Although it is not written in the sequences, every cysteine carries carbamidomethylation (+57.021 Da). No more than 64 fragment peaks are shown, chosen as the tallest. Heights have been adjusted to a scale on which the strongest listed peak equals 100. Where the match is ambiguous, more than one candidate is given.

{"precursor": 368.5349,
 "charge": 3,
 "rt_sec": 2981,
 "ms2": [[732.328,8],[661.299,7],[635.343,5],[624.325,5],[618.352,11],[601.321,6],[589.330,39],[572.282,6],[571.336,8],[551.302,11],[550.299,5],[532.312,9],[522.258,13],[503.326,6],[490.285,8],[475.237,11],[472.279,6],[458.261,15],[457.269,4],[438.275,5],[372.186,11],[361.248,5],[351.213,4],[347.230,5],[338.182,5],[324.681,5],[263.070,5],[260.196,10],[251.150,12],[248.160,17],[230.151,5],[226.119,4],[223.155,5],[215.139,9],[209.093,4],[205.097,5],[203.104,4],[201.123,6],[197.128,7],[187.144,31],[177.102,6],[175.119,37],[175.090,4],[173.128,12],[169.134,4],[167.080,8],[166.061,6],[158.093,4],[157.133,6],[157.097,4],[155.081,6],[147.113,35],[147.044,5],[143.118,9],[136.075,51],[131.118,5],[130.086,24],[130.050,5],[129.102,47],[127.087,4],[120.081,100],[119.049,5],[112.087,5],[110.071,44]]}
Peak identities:
* 147.113 = y1 +K
* 248.160 = y2 +T
* 361.248 = y3 +L
* 490.285 = y4 +E
* 372.186 = b3 +NKE
* 129.102 = y1-H2O
* 130.086 = y1-NH3
* 230.151 = y2-H2O
* 472.279 = y4-H2O
* 601.321 = y5-H2O
* 226.119 = b2-NH3
Interpretation: NKEIEELTK
Confidence in the match: 0.99
Modifications: none
Bond coverage: 5 of 8
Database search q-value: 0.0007
From protein: Transforming acidic coiled-coil-containing protein 2 (Tacc2, Q9JJG0)
Protein's organism: Mus musculus
Stretches of unproven order: N1-E3, I4-E5

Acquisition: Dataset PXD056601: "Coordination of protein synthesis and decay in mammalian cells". The biological material was derived from Mus musculus. Protein digestion was performed with trypsin. Note that the data were acquired on Orbitrap Exploris 480 with HCD fragmentation.